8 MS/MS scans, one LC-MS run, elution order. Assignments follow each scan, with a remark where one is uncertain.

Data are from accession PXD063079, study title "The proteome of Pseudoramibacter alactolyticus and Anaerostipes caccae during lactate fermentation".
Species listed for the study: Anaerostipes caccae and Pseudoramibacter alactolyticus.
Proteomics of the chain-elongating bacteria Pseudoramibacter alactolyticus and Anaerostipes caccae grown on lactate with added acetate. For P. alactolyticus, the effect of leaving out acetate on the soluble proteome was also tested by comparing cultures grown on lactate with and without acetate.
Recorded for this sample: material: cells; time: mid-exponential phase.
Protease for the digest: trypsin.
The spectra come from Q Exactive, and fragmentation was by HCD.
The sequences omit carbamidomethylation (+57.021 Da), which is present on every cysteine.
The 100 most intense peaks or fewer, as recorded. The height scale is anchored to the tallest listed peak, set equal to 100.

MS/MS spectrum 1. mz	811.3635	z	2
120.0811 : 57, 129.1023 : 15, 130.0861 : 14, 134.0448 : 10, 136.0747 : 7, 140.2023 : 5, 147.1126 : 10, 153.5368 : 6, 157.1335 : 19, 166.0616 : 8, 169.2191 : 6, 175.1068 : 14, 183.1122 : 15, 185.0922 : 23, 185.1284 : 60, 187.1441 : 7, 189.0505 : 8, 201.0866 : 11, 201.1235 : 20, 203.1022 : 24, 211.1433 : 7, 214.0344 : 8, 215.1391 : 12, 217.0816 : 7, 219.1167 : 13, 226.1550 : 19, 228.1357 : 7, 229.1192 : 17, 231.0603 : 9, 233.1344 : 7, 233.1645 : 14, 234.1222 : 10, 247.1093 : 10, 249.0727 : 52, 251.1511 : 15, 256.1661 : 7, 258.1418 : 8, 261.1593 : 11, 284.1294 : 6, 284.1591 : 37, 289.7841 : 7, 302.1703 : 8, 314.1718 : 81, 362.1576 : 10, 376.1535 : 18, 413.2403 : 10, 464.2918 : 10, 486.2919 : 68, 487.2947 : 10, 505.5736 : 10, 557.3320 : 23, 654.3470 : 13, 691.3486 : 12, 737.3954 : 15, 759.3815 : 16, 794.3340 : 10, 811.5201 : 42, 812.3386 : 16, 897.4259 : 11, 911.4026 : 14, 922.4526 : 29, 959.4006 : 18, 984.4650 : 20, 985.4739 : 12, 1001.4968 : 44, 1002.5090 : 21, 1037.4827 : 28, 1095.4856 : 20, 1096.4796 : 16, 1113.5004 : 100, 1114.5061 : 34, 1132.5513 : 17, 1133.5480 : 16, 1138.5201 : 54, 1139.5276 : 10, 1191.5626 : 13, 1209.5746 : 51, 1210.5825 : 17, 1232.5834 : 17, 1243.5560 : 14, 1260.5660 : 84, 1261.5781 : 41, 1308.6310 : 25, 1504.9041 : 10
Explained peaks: 134.0448 y1; 249.0727 y2; 362.1576 y3; 203.1022 b2; 302.1703 b3; 486.2919 b5; 737.3954 b7; 897.4259 b8; 984.4650 b9; 1113.5004 b10; 1260.5660 b11; 231.0603 y2-18; 185.0922 b2-18; 284.1591 b3-18; 1095.4856 b10-18; 1243.5560 b11-17; 175.1068 a2; 120.0811 imm(F); 487.2947 b5 isotope; 985.4739 b9 isotope; 1096.4796 b10-18 isotope; 1114.5061 b10 isotope; 1261.5781 b11 isotope
Candidate peptides:
1. TTVLANHCSEFIDD	99%
Mods: only the fixed ones | Bond coverage: 10 of 13 | Protein match: Uncharacterized protein (ANACAC_01344, B0MCQ2) | Location: 196-209

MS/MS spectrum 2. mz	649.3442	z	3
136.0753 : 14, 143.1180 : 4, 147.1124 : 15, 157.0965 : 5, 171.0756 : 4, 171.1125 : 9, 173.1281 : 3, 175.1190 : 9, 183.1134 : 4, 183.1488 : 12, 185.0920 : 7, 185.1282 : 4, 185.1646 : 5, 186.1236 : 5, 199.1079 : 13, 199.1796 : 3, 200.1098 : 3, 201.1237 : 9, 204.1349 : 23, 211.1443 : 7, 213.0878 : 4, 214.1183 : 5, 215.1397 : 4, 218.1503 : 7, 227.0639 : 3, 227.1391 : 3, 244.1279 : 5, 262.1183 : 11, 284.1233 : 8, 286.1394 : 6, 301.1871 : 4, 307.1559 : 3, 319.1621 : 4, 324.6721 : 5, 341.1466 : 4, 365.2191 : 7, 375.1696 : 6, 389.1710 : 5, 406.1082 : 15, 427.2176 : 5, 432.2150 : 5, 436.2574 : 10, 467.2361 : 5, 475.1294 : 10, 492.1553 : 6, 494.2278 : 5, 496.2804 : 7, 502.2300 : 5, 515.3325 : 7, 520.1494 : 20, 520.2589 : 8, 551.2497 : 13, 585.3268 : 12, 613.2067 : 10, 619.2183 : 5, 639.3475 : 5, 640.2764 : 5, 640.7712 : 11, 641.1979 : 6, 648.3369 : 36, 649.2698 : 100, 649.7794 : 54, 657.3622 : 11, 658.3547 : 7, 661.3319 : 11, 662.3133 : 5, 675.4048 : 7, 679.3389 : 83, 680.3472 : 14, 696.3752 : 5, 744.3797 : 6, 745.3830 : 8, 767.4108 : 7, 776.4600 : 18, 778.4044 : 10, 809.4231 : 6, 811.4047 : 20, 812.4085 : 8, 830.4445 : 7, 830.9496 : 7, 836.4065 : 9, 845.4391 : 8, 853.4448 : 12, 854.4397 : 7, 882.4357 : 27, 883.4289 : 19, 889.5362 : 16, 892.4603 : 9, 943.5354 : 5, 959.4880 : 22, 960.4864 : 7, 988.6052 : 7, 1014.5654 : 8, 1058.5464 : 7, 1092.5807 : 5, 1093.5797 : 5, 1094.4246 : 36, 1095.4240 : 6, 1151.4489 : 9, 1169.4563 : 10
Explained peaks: 147.1124 y1; 218.1503 y2; 365.2191 y3; 183.1134 y3(2+); 436.2574 y4; 324.6721 y6(2+); 811.4047 y7; 882.4357 y8; 1092.5807 y10; 661.3319 y12(2+); 830.4445 y15(2+); 199.1079 b2; 286.1394 b3; 496.2804 b5; 853.4448 b8; 427.2176 b8(2+); 201.1237 y2-17; 836.4065 b8-17; 467.2361 b9-17(2+); 171.1125 a2; 284.1233 int. PDA; 502.2300 int. PDAFA; 136.0753 imm(Y); 200.1098 b2 isotope; 812.4085 y7 isotope; 830.9496 y15(2+) isotope; 1093.5797 y10 isotope
Candidate peptides:
1. TPSPIKDNPLAYPDAFAK picked at isotope +1	99%
Mods: none | Bond coverage: 12 of 17 | Protein match: Rubredoxin (ANACAC_02742, B0MGM4) | Location: 49-66

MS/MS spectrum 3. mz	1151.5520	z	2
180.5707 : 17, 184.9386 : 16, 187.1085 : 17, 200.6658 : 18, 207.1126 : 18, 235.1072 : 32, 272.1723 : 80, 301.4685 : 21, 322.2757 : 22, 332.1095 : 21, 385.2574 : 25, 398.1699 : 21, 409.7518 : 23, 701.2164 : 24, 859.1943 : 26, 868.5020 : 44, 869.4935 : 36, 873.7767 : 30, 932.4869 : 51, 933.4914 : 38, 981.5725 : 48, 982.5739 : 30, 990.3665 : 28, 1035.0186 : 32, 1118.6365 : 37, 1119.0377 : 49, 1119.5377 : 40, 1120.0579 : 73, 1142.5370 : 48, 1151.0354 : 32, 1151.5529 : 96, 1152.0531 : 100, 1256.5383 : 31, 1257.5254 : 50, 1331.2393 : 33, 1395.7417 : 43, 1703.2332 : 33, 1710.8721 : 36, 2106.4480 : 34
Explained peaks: 272.1723 y2; 385.2574 y3; 932.4869 y8; 235.1072 b2; 398.1699 b3; 1256.5383 b10; 981.5725 y9-64; 1118.6365 y10-64; 1395.7417 y12-64; 1710.8721 y15-64; 207.1126 a2; 1142.5370 precursor-17(2+); 332.1095 int. ESD; 933.4914 y8 isotope; 982.5739 y9-64 isotope
Candidate peptides:
1. AYYESDINYHIGTM[Oxidation]IEIPR picked at isotope +1	85%
2. something unlisted	15%
Mods: oxidation on M14 | Bond coverage: 6 of 18 | Protein match: Pyruvate, phosphate dikinase (ppdK, B0MAG9) | Location: 730-748

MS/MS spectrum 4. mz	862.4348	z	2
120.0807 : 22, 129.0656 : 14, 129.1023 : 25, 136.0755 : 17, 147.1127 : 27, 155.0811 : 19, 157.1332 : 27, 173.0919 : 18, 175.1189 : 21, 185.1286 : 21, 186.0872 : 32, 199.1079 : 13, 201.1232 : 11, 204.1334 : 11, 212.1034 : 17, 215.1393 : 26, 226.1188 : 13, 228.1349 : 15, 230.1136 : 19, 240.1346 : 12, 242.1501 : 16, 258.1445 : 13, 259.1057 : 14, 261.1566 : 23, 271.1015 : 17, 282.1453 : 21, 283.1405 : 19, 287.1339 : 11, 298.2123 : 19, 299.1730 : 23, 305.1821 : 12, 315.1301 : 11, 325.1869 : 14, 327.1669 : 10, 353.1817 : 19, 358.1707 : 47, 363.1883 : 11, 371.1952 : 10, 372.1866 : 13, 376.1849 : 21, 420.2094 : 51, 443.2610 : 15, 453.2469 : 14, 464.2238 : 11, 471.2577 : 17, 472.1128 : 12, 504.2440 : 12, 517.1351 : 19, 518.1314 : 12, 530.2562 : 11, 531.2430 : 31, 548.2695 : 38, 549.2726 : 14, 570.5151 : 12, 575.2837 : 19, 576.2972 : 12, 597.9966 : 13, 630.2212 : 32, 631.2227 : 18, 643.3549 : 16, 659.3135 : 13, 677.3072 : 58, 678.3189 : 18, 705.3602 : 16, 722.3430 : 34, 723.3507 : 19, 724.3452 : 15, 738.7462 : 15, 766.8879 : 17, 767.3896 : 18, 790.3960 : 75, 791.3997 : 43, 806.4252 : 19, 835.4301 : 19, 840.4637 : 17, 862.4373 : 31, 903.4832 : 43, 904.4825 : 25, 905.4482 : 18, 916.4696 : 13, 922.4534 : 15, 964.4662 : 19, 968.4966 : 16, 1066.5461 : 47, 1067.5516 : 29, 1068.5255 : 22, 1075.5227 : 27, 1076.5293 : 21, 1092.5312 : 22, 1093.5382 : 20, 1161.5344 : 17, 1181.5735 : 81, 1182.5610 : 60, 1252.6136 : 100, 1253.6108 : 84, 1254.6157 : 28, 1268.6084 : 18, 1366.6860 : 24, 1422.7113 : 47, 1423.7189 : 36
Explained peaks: 147.1127 y1; 363.1883 y3; 420.2094 y4; 548.2695 y5; 677.3072 y6; 790.3960 y7; 903.4832 y8; 1066.5461 y9; 1181.5735 y10; 1252.6136 y11; 1422.7113 y13; 173.0919 b2; 358.1707 b4; 471.2577 b5; 129.1023 y1-18; 530.2562 y5-18; 531.2430 y5-17; 766.8879 y14-18(2+); 155.0811 b2-18; 283.1405 b3-18; 453.2469 b5-18; 443.2610 a5; 242.1501 int. GLA; 287.1339 int. TQG; 299.1730 int. QGL; 315.1301 int. EQG; 353.1817 int. LEQ-18; 371.1952 int. LEQ; 136.0755 imm(Y); 549.2726 y5 isotope; 767.3896 y14-18(2+) isotope; 791.3997 y7 isotope; 904.4825 y8 isotope; 1067.5516 y9 isotope; 1253.6108 y11 isotope; 1254.6157 y11 2nd isotope; 1423.7189 y13 isotope
Candidate peptides:
1. ATQGLADYILEQGTDK picked at isotope +1	99%
Mods: none | Bond coverage: 13 of 15 | Protein match: Phosphoglucomutase (ANACAC_02851, B0MH89) | Location: 68-83

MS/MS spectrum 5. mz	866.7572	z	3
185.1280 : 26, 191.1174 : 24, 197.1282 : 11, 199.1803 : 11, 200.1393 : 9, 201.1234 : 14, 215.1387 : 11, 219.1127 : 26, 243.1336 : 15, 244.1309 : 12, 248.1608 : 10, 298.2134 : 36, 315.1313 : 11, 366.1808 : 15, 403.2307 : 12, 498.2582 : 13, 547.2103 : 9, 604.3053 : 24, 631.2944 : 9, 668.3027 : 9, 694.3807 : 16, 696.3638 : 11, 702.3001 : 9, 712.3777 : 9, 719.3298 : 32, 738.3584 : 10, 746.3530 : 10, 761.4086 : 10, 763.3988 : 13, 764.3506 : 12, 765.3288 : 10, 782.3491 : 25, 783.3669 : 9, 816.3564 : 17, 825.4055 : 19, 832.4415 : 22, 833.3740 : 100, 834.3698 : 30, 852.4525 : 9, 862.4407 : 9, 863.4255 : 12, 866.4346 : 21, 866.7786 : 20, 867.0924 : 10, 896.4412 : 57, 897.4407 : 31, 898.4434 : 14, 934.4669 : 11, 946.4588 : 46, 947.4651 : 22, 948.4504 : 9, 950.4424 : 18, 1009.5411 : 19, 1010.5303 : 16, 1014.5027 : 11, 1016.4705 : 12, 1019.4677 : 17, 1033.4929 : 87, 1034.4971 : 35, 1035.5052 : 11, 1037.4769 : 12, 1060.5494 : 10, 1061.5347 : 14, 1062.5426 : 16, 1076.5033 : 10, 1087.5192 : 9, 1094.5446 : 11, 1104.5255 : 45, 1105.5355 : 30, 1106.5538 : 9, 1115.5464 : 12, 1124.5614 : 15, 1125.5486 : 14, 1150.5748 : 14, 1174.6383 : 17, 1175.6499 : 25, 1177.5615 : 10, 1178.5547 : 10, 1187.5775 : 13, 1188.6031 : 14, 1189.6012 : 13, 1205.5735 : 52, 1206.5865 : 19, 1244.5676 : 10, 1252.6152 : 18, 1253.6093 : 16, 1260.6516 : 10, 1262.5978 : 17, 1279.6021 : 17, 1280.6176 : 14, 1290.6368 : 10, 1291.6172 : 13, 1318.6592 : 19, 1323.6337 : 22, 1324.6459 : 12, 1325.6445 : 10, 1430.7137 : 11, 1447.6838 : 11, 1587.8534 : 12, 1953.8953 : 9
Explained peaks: 403.2307 y4; 604.3053 y6; 719.3298 y7; 833.3740 y8; 946.4588 y9; 1033.4929 y10; 1104.5255 y11; 1205.5735 y12; 1318.6592 y13; 1447.6838 y14; 219.1127 b2; 366.1808 b3; 668.3027 b6; 782.3491 b7; 950.4424 b9; 1037.4769 b10; 1279.6021 b12; 200.1393 y2-18; 201.1234 y2-17; 702.3001 y7-17; 816.3564 y8-17; 1016.4705 y10-17; 1187.5775 y12-18; 765.3288 b7-17; 1019.4677 b10-18; 191.1174 a2; 197.1282 int. LT-18; 215.1387 int. LT; 243.1336 int. LE; 498.2582 int. PASLE; 834.3698 y8 isotope; 947.4651 y9 isotope; 1034.4971 y10 isotope; 1035.5052 y10 2nd isotope; 1105.5355 y11 isotope; 1206.5865 y12 isotope
Candidate peptides:
1. AFFSNTNPASLELTASINDNSNAAK picked at isotope +1	99%
Mods: none | Bond coverage: 16 of 24 | Protein match: Repeat protein (ANACAC_01693, B0MDQ0) | Location: 194-218

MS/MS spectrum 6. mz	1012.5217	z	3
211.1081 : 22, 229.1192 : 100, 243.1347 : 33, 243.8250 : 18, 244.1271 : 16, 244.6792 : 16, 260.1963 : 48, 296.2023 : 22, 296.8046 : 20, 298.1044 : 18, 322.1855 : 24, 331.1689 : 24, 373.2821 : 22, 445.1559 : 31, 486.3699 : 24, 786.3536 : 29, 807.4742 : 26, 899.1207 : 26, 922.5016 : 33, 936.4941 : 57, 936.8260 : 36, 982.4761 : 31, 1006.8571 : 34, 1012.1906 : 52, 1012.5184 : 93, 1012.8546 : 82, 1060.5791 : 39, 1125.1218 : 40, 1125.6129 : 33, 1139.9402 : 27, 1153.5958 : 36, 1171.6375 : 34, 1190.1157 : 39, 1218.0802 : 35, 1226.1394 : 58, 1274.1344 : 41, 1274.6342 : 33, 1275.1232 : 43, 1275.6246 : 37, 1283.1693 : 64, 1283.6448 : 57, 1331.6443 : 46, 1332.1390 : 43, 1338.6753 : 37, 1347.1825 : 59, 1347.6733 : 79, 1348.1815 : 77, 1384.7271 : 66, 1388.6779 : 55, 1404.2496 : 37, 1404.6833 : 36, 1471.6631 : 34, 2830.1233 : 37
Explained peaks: 260.1963 y2; 373.2821 y3; 486.3699 y4; 1171.6375 y10; 922.5016 y16(2+); 1060.5791 y18(2+); 1125.1218 y19(2+); 1347.1825 y23(2+); 229.1192 b2; 786.3536 b7; 1331.6443 b23(2+); 1274.1344 y22-17(2+); 1338.6753 y23-17(2+); 211.1081 b2-18; 1012.1906 precursor(3+); 445.1559 int. EDAE; 1012.5184 precursor(3+) isotope; 1012.8546 precursor(3+) 2nd isotope; 1274.6342 y22-17(2+) isotope; 1332.1390 b23(2+) isotope; 1347.6733 y23(2+) isotope; 1348.1815 y23(2+) 2nd isotope
Candidate peptides:
1. EVIEDAEEYLGKKFPDHQADAYLLLK picked at isotope +1	90%
Mods: none | Bond coverage: 9 of 25 | Protein match: Glycolate oxidase, subunit GlcD (ANACAC_01353, B0MCR1) | Location: 260-285

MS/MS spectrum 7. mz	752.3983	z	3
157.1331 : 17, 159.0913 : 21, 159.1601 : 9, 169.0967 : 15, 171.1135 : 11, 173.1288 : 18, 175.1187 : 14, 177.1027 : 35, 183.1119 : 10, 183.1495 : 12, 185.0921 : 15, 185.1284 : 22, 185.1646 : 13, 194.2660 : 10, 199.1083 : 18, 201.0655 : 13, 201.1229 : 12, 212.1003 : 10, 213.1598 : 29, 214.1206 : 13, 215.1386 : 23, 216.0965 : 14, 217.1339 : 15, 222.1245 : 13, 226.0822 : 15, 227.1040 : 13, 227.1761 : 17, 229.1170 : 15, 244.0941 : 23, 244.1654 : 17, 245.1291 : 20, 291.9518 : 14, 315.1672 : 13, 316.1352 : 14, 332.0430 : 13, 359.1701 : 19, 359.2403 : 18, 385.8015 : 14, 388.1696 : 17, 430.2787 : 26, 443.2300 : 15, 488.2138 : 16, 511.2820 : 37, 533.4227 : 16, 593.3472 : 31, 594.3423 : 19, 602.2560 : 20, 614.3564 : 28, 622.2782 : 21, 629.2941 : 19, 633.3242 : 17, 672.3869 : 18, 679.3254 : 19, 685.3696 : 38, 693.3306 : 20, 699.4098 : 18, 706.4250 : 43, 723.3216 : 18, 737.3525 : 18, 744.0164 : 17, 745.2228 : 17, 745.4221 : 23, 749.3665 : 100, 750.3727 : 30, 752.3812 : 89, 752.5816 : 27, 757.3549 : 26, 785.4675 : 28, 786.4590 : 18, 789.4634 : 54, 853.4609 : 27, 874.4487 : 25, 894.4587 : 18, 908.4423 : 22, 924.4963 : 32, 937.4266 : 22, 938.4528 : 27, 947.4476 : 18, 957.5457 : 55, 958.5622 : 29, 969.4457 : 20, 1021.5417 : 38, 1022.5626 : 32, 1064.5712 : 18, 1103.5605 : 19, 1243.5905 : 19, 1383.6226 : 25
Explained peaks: 629.2941 y5; 757.3549 y6; 443.2300 y7(2+); 679.3254 y11(2+); 315.1672 b3; 672.3869 b6; 785.4675 b7; 183.1119 b2-17
Candidate peptides:
1. KADIIMILIN[Deamidated]DEKQATM[Oxidation]YK	15%
2. KADIIMILINDEKQATM[Oxidation]YK picked at isotope +1	15%
3. something unlisted	70%

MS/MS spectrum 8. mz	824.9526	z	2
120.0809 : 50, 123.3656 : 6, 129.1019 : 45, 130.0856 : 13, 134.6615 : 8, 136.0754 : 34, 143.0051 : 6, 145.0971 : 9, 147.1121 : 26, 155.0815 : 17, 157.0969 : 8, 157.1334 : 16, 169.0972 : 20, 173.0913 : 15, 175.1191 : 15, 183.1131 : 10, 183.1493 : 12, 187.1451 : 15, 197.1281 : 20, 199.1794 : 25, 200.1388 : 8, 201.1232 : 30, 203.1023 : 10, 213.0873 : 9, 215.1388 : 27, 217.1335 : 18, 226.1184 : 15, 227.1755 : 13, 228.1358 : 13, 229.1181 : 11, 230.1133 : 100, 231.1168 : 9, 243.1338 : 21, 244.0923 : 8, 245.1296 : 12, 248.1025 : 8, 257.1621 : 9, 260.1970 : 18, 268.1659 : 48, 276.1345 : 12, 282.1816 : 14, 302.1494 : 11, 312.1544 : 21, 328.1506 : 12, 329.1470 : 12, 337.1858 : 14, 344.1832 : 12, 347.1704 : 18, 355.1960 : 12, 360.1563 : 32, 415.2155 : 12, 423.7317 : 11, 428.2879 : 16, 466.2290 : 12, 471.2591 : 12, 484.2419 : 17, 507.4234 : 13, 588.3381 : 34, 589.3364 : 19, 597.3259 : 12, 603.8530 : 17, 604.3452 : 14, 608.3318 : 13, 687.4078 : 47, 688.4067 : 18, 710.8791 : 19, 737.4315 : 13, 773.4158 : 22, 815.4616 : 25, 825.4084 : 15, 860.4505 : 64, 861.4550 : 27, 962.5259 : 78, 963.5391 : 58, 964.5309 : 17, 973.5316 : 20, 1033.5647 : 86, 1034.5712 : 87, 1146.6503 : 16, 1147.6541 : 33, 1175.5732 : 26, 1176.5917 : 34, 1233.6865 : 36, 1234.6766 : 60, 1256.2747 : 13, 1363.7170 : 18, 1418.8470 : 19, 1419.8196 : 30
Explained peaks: 147.1121 y1; 260.1970 y2; 588.3381 y5; 687.4078 y6; 815.4616 y7; 962.5259 y8; 1033.5647 y9; 1146.6503 y10; 1233.6865 y11; 173.0913 b2; 415.2155 b4; 129.1019 y1-18; 130.0856 y1-17; 608.3318 y11-18(2+); 155.0815 b2-18; 268.1659 b3-18; 484.2419 b5-18; 597.3259 b6-18; 145.0971 a2; 329.1470 int. VND; 344.1832 int. TLE; 347.1704 int. AFQ; 120.0809 imm(F); 589.3364 y5 isotope; 688.4067 y6 isotope; 1034.5712 y9 isotope; 1147.6541 y10 isotope
Candidate peptides:
1. ATLESIAFQVNDVLK picked at isotope +1	99%
Mods: none | Bond coverage: 10 of 14 | Protein match: Glycerol kinase (glpK, B0MEE8) | Location: 377-391